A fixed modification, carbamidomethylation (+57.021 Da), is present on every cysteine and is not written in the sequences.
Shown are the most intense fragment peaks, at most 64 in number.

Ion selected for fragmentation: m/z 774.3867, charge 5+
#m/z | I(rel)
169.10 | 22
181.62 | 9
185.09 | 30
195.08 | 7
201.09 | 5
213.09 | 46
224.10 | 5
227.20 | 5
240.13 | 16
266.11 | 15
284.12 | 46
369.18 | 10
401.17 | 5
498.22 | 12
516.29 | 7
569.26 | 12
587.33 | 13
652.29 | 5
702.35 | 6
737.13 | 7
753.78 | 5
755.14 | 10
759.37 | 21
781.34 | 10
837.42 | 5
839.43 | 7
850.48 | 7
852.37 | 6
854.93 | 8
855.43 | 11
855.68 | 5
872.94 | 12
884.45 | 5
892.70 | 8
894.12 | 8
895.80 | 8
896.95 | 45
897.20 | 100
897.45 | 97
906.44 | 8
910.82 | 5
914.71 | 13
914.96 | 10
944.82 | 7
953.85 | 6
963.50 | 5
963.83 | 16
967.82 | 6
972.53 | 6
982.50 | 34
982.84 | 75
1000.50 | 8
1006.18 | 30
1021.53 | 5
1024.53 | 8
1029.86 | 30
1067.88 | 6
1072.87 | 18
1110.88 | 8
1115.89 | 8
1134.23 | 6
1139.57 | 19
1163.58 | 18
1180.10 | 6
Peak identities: 516.29 y4, 587.33 y5 +A, 702.35 y6 +D, 759.37 y7 +G, 906.44 y8 +F, 1021.53 y17++, 963.50 y24+++, 982.50 y25+++ +G, 1006.18 y26+++ +A, 1029.86 y27+++ +A, 1072.87 y28+++ +E, 1115.89 y29+++ +E, 1139.57 y30+++ +A, 213.09 b2 +DP, 284.12 b3 +A, 652.29 b7, 781.34 b8 +E, 852.37 b9 +A, 195.08 b2-H2O, 266.11 b3-H2O, 185.09 a2, 240.13 internal APA, 369.18 internal PAAE, 401.17 internal AAEE, 498.22 internal PAAEE, 569.26 internal PAAEEA, 963.83 y24+++ isotope, 982.84 y25+++ isotope
Candidates:
1. DPAPAAEEAAGGFTKQERAIIRQVEYYFGDANLNR	fairly high, 90%
Modifications: none; Mass error: -0.1 ppm; Cleavages seen: 15 of 34; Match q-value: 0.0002; Taxon: Drosophila melanogaster; Order not shown by the fragments: D1-P2, P4-A5, G12-R18, A19-Y27, N32-R35

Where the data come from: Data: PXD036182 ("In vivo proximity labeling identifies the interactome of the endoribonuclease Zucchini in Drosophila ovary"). Organism of origin: Drosophila melanogaster. Recorded for this sample: material: ovary; extract: streptavidin-enriched biotinylated peptides. The digestion used trypsin. Tandem mass spectra were obtained on Orbitrap Eclipse by means of HCD fragmentation.